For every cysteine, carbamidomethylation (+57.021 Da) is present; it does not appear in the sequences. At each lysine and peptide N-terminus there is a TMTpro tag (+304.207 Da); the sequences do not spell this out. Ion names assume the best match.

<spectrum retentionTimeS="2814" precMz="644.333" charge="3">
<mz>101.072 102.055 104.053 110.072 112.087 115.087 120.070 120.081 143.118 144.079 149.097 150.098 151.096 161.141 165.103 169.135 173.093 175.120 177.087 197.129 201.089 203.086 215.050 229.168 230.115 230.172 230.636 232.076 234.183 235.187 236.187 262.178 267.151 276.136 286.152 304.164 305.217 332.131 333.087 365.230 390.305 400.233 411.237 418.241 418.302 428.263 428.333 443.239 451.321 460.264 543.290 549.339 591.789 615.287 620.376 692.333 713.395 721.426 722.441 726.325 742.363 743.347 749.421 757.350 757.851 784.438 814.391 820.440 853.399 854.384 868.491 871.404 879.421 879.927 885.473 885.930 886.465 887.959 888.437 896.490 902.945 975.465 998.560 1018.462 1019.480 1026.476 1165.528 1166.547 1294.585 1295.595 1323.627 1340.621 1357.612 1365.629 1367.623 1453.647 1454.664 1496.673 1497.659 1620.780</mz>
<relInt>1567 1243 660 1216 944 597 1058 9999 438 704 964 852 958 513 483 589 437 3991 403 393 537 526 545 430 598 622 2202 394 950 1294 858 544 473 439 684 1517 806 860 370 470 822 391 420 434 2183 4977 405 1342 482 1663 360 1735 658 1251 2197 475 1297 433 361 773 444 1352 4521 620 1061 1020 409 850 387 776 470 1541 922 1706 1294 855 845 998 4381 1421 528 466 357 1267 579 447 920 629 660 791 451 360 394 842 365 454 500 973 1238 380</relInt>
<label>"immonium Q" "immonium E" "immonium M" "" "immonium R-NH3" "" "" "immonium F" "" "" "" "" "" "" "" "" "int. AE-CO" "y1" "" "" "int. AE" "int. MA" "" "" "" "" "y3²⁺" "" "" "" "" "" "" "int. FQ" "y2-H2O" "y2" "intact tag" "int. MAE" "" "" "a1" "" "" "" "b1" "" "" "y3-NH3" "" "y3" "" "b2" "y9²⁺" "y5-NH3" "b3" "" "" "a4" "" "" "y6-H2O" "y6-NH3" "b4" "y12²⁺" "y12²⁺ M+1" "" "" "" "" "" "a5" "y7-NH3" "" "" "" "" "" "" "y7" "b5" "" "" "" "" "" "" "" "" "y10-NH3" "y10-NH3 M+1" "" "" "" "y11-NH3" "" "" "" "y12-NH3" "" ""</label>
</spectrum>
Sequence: IMAEFFQQGDRER - 99%
Modifications: only the fixed ones; Matched intensity: 55%; Bond coverage: 9 of 12; Residues whose order the peaks leave open: Q7-D10

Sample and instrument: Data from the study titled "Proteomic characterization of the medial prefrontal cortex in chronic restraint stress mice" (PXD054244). Sample from Mus musculus. enzyme=trypsin. These spectra were measured on Orbitrap Fusion Lumos.